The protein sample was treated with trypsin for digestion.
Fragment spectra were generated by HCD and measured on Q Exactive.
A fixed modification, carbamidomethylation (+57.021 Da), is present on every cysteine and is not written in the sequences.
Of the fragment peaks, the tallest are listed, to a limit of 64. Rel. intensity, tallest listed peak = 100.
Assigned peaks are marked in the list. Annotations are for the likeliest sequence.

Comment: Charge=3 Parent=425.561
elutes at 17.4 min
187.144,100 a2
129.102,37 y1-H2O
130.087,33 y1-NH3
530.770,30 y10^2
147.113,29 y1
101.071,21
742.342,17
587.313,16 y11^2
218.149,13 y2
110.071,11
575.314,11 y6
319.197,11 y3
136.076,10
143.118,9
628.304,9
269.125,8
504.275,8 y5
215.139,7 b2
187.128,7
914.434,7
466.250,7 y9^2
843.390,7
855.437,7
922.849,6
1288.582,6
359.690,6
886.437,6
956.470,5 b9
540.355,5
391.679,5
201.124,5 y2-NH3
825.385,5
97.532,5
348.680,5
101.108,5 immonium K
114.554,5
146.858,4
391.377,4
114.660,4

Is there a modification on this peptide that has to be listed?
No, nothing to report.

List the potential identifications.
TLEREAAANTAK
How sure: very strong

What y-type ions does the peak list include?
y1, y2, y3, y5, y6, y9, y10 and y11.

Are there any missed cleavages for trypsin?
1 missed, following R4.